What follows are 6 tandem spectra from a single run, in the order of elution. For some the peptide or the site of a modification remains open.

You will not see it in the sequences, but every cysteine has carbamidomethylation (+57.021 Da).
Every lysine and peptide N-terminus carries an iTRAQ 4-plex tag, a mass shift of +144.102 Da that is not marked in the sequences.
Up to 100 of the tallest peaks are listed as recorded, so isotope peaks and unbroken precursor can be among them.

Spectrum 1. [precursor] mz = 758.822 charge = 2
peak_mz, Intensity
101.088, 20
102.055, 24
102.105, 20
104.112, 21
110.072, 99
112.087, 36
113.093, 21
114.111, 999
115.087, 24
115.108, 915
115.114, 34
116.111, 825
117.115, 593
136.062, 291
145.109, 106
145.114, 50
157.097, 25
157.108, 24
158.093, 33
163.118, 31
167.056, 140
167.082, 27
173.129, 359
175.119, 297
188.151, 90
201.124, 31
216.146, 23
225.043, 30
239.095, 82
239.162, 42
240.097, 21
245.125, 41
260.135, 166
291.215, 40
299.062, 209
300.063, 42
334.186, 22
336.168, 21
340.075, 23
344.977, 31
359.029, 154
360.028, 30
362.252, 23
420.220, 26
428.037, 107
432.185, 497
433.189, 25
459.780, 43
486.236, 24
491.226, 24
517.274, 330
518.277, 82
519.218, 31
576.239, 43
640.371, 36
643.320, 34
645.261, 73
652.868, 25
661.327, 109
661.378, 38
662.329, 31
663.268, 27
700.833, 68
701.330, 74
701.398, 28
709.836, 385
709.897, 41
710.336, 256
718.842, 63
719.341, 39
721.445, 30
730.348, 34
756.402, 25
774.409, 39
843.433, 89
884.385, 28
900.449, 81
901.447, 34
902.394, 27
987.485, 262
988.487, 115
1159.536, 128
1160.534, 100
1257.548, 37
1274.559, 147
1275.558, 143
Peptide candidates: {"DGDSGSLGS[+79.9663]PSASR": "fair, 75%", "DGDSGS[+79.9663]LGSPSASR": "speculative, 25%"}
Too few site-determining ions to place the modification firmly.
Fragment matches (top candidate): y1 175.12 | y4 420.22 | y5 517.27 | b1 260.14 | b3 432.19 | b4 519.22 | b5 576.24 | b6 663.27 | y1-H2O 157.11 | y1-NH3 158.09 | y2-NH3 245.13 | y7-H3PO4 643.32 | y8-H3PO4 756.40 | y9-H3PO4 843.43 | y10-H3PO4 900.45 | y11-H3PO4 987.49 | y13-H3PO4 1159.54 | b6-H2O 645.26 | b9-H3PO4 902.39 | a4 491.23 | prec-H3PO4^2+ 709.84 | int(SL-CO) 173.13 | int(SL) 201.12 | Imm-R-NH3 112.09 | tag ion 145.11 | reporter ion 114.11 | reporter ion 115.11 | reporter ion 115.11 | reporter ion 116.11 | reporter ion 117.12 | b3 isotope 433.19 | y5 isotope 518.28 | prec-H3PO4^2+ isotope 710.34 | y10-H3PO4 isotope 901.45 | y11-H3PO4 isotope 988.49 | y13-H3PO4 isotope 1160.53

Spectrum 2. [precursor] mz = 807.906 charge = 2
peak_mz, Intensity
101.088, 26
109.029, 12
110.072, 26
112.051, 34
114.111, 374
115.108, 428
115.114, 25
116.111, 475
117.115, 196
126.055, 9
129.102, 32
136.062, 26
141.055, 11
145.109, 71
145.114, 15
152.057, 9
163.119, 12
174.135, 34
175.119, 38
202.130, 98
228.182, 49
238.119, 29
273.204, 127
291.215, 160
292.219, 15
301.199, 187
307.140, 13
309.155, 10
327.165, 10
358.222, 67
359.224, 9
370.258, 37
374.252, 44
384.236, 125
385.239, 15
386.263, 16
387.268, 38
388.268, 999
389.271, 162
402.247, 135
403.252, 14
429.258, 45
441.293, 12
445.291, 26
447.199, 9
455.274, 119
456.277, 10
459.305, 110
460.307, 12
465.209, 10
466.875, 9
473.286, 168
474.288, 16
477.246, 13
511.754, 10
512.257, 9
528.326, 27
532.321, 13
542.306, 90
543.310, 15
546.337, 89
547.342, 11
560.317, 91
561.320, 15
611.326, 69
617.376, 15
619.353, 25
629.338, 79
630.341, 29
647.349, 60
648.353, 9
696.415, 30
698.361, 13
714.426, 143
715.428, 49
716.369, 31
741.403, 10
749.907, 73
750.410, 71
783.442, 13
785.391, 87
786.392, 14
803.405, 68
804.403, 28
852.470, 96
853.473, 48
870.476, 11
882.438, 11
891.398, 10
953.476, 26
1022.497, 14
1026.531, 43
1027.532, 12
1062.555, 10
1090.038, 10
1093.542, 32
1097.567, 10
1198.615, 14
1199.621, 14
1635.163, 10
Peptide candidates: {"GVTASSSS[+79.9663]PASAPK": "good, 90%", "GVTASSS[+79.9663]SPASAPK": "speculative, 10%"}
Too few site-determining ions to place the modification firmly.
Fragment matches (top candidate): y1 291.22 | y2 388.27 | y3 459.31 | y4 546.34 | y5 617.38 | y6 714.43 | b1 202.13 | b2 301.20 | b3 402.25 | b4 473.29 | b5 560.32 | b6 647.35 | y2-H2O 370.26 | y3-H2O 441.29 | y4-H2O 528.33 | y6-H2O 696.42 | y7-H3PO4 783.44 | y8-H3PO4 870.48 | b3-H2O 384.24 | b4-H2O 455.27 | b5-H2O 542.31 | b6-H2O 629.34 | b7-H2O 716.37 | b8-H3PO4 803.41 | a1 174.14 | a2 273.20 | a3 374.25 | a4 445.29 | a5 532.32 | a6 619.35 | int(PASA) 327.17 | tag ion 145.11 | reporter ion 114.11 | reporter ion 115.11 | reporter ion 115.11 | reporter ion 116.11 | reporter ion 117.12 | y1 isotope 292.22 | b3-H2O isotope 385.24 | y2 isotope 389.27 | b3 isotope 403.25 | b4-H2O isotope 456.28 | y3 isotope 460.31 | b4 isotope 474.29 | b5-H2O isotope 543.31 | y4 isotope 547.34 | b5 isotope 561.32 | b6-H2O isotope 630.34 | b6 isotope 648.35 | y6 isotope 715.43 | b8-H3PO4 isotope 804.40

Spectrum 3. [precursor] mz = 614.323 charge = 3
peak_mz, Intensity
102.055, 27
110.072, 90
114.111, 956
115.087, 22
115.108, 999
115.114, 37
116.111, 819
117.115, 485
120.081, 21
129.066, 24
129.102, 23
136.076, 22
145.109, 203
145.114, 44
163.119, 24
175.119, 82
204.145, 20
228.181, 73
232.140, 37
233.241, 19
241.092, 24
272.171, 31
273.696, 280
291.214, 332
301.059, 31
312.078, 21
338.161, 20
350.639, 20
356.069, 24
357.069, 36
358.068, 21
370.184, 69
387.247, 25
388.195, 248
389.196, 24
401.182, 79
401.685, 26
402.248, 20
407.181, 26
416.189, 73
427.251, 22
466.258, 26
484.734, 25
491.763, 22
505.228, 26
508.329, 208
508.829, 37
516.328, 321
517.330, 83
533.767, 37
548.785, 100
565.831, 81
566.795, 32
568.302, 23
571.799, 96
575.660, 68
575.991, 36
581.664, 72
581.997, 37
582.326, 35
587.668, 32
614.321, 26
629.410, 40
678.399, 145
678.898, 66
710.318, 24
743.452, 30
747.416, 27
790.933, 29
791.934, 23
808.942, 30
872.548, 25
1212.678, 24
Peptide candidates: {"SSS[+79.9663]PQDKNLPQK": "good, 85%", "SS[+79.9663]SPQDKNLPQK": "speculative, 15%"}
Too few site-determining ions to place the modification firmly.
Fragment matches (top candidate): y1 291.21 | y3 516.33 | y4 629.41 | y5 743.45 | y6^2+ 508.33 | y9^2+ 678.40 | b1 232.14 | y2-NH3 402.25 | b3-H3PO4 388.20 | a1 204.15 | prec-H3PO4^3+ 581.66 | prec^3+ 614.32 | int(KN) 387.25 | tag ion 145.11 | reporter ion 114.11 | reporter ion 115.11 | reporter ion 115.11 | reporter ion 116.11 | reporter ion 117.12 | b3-H3PO4 isotope 389.20 | y6^2+ isotope 508.83 | y3 isotope 517.33 | prec-H3PO4^3+ isotope 582.00 | prec-H3PO4^3+ 2nd isotope 582.33 | y9^2+ isotope 678.90

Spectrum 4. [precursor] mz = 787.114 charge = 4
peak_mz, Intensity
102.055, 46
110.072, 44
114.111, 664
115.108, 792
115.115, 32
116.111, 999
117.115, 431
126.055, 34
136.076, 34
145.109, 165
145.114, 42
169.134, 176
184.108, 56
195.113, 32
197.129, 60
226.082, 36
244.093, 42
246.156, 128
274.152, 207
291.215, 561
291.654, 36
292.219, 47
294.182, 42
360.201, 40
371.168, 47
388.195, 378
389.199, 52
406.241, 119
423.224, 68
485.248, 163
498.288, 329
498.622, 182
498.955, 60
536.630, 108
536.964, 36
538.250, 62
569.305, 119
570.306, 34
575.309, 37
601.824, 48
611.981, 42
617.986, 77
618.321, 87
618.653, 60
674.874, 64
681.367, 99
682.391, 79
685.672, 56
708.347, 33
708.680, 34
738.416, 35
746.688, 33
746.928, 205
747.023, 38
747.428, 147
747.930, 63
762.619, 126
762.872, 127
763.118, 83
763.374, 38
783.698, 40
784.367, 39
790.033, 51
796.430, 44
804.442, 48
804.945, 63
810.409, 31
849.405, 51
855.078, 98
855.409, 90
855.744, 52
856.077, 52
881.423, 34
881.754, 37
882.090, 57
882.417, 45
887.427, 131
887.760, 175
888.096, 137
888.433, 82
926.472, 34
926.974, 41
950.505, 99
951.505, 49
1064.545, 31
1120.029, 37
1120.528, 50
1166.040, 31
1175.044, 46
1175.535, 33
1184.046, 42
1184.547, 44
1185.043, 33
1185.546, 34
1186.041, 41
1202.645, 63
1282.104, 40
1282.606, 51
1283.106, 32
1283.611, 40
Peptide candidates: {"ENPPVEDS[+79.9663]SDEDDKRNPGNLYDK": "tentative, 60%", "ENPPVEDSS[+79.9663]DEDDKRNPGNLYDK": "tentative, 40%"}
Too few site-determining ions to place the modification firmly.
Fragment matches (top candidate): y1 291.22 | y2 406.24 | y3 569.31 | y4 682.39 | y5 796.43 | y7 950.51 | y8 1064.55 | y10^2+ 746.93 | y10^3+ 498.29 | y11^2+ 804.44 | y11^3+ 536.63 | y13^2+ 926.47 | y13^3+ 617.99 | b1 274.15 | b2 388.20 | b3 485.25 | b5 681.37 | b6 810.41 | y2-NH3^2+ 195.11 | y9-H2O 1202.65 | y9-H2O^2+ 601.82 | y10-NH3^2+ 738.42 | y18-H3PO4^2+ 1184.05 | y20-H3PO4^2+ 1282.10 | b2-NH3 371.17 | a1 246.16 | a2 360.20 | prec-H3PO4^4+ 762.62 | int(PV-CO) 169.13 | int(PV) 197.13 | int(PPV) 294.18 | int(PPVE) 423.22 | int(PPVED) 538.25 | Imm-E 102.06 | Imm-Y 136.08 | tag ion 145.11 | reporter ion 114.11 | reporter ion 115.11 | reporter ion 115.12 | reporter ion 116.11 | reporter ion 117.12 | y1 isotope 292.22 | b2 isotope 389.20 | y10^3+ isotope 498.62 | y10^3+ 2nd isotope 498.96 | y11^3+ isotope 536.96 | y3 isotope 570.31 | y13^3+ isotope 618.32 | y13^3+ 2nd isotope 618.65 | y10^2+ isotope 747.43 | y10^2+ 2nd isotope 747.93 | prec-H3PO4^4+ isotope 762.87 | prec-H3PO4^4+ 2nd isotope 763.12 | prec-H3PO4^4+ 3rd isotope 763.37 | y11^2+ isotope 804.95 | y13^2+ isotope 926.97 | y7 isotope 951.51 | y18-H3PO4^2+ isotope 1184.55 | y18-H3PO4^2+ 2nd isotope 1185.04 | y18-H3PO4^2+ 3rd isotope 1185.55 | y20-H3PO4^2+ isotope 1282.61 | y20-H3PO4^2+ 2nd isotope 1283.11 | y20-H3PO4^2+ 3rd isotope 1283.61

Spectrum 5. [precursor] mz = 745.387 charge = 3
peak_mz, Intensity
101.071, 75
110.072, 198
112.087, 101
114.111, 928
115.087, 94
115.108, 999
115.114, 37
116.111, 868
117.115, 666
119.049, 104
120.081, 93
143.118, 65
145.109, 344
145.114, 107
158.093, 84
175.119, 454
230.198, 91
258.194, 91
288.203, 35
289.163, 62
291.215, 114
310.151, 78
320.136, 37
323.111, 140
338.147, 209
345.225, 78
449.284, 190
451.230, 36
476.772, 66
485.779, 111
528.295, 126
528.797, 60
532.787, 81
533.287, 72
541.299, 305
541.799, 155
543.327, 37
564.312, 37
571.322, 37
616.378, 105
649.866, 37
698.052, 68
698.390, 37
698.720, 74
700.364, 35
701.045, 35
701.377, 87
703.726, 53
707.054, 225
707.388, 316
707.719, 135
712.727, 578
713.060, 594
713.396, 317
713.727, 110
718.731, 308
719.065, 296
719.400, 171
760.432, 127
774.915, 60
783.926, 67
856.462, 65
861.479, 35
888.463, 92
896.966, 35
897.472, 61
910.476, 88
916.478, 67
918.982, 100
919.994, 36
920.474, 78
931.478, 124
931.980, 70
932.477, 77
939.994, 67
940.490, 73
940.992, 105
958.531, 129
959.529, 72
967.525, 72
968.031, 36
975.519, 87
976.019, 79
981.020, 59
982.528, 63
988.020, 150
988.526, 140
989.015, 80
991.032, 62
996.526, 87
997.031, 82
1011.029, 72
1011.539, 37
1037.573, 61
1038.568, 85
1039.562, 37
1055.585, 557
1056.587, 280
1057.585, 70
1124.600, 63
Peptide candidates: {"ISPEERRS[+79.9663]PPTSGLQSLR": "firm, 99%"}
Fragment matches: y1 175.12 | y2 288.20 | y5 616.38 | y7 760.43 | y8 861.48 | y9 958.53 | y10 1055.59 | y10^2+ 528.30 | b1 258.19 | b2 345.23 | b4 571.32 | b5 700.36 | b6 856.46 | y1-NH3 158.09 | y10-H2O 1037.57 | y10-NH3 1038.57 | y11-H3PO4 1124.60 | y17-H3PO4^2+ 939.99 | b8-H3PO4^2+ 541.30 | a1 230.20 | a4 543.33 | prec-H3PO4^3+ 712.73 | Imm-Q 101.07 | Imm-R-NH3 112.09 | tag ion 145.11 | reporter ion 114.11 | reporter ion 115.11 | reporter ion 115.11 | reporter ion 116.11 | reporter ion 117.12 | y10^2+ isotope 528.80 | b8-H3PO4^2+ isotope 541.80 | prec-H3PO4^3+ isotope 713.06 | prec-H3PO4^3+ 2nd isotope 713.40 | prec-H3PO4^3+ 3rd isotope 713.73 | y17-H3PO4^2+ isotope 940.49 | y17-H3PO4^2+ 2nd isotope 940.99 | y9 isotope 959.53 | y10 isotope 1056.59 | y10 2nd isotope 1057.59

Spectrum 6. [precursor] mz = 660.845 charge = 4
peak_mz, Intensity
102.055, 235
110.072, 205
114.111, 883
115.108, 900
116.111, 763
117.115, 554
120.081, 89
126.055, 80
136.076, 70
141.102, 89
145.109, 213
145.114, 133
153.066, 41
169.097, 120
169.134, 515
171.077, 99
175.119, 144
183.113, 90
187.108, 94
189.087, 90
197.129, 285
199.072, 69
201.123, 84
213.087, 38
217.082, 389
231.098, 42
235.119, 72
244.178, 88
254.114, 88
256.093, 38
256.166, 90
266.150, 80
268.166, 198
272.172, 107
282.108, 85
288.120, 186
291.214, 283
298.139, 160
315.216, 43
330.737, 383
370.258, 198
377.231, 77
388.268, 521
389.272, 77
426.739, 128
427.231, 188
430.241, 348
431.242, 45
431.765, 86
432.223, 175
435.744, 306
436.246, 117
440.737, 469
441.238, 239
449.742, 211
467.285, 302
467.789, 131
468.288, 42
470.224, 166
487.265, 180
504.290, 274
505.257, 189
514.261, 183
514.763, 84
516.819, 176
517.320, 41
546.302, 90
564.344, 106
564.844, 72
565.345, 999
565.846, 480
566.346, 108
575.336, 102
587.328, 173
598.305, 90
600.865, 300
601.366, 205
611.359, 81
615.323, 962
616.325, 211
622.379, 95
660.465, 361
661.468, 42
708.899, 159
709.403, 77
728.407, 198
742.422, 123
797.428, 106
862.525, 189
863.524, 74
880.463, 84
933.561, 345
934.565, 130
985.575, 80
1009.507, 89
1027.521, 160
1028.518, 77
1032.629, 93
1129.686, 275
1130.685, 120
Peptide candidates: {"VADGQIS[+79.9663]TEVSEAPVASDKPK": "fair, 80%", "VADGQIST[+79.9663]EVSEAPVASDKPK": "speculative, 15%"}
Too few site-determining ions to place the modification firmly.
Fragment matches (top candidate): y1 291.21 | y2 388.27 | y3^2+ 330.74 | y5 862.53 | y5^2+ 431.77 | y6 933.56 | y6^2+ 467.29 | y7 1032.63 | y7^2+ 516.82 | y8 1129.69 | y8^2+ 565.35 | y8^3+ 377.23 | y9^2+ 600.87 | y11^2+ 708.90 | b1 244.18 | b2 315.22 | b3 430.24 | b4 487.27 | b5 615.32 | b6 728.41 | y2-H2O 370.26 | b7-H3PO4 797.43 | b9-H3PO4 1027.52 | a5 587.33 | int(AP-CO) 141.10 | int(AP) 169.10 | int(PV-CO) 169.13 | int(VS) 187.11 | int(SE-CO) 189.09 | int(PV) 197.13 | int(SE-H2O) 199.07 | int(TE-H2O) 213.09 | int(SE) 217.08 | int(TE) 231.10 | int(APV) 268.17 | int(SEA) 288.12 | int(EAP) 298.14 | int(PVASD) 470.22 | int(ASDK) 546.30 | int(PVASDK) 742.42 | Imm-E 102.06 | tag ion 145.11 | reporter ion 114.11 | reporter ion 115.11 | reporter ion 116.11 | reporter ion 117.12 | y2 isotope 389.27 | b3 isotope 431.24 | y6^2+ isotope 467.79 | y6^2+ 2nd isotope 468.29 | y7^2+ isotope 517.32 | y8^2+ isotope 565.85 | y8^2+ 2nd isotope 566.35 | y9^2+ isotope 601.37 | b5 isotope 616.33 | y11^2+ isotope 709.40 | y5 isotope 863.52 | y6 isotope 934.57 | b9-H3PO4 isotope 1028.52 | y8 isotope 1130.69

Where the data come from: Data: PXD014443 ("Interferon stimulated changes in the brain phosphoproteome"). The biological source of the sample is Mus musculus. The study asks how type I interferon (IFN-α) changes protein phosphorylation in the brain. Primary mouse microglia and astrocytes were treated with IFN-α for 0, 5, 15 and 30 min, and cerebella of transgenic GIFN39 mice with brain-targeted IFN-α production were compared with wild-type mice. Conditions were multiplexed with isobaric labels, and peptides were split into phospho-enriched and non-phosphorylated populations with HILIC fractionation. Sample conditions: material: primary astrocytes; extract: singly phosphorylated peptides; fraction: 2. The enzyme used for digestion was trypsin. Spectra from Q Exactive.